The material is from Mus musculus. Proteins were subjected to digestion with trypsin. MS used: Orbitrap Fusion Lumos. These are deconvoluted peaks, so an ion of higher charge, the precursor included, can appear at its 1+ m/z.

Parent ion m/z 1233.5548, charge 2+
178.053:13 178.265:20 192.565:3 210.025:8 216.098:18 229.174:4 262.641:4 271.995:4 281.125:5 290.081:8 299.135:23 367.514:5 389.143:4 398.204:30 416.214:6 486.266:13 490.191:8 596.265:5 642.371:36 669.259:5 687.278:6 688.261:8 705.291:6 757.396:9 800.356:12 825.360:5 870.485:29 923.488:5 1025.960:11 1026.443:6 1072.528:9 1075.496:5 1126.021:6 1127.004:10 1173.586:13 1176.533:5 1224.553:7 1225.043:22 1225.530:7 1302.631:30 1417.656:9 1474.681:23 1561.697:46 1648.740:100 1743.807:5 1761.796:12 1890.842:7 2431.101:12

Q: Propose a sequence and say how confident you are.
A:
1. NTTVC(cam)EISSGDETSDIDRPGGQK (0.99)

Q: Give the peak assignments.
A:
216.098 b2
290.081 int. C(cam)E
299.135 b3-H2O
398.204 b4-H2O
416.214 b4
486.266 y5
642.371 y6
687.278 b6-H2O
688.261 b6-NH3
705.291 b6
757.396 y7
800.356 b7-H2O
870.485 y8
1025.960 y19 2+
1072.528 y10
1075.496 y20 2+
1126.021 y21 2+
1173.586 y11
1176.533 y22 2+
1224.553 prec-H2O 2+
1225.043 prec-NH3 2+
1302.631 y12
1417.656 y13
1474.681 y14
1561.697 y15
1648.740 y16
1743.807 y17-H2O
1761.796 y17
1890.842 y18

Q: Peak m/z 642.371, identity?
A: m/z: 642.371 | Ion: y6 | Description: the last 6 residues (RPGGQK), charge 1+

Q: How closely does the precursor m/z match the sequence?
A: A theoretical m/z of 1233.5561 puts the error at -1.0 ppm.

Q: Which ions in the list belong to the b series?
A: b2, b4 and b6.

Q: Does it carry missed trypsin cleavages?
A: None.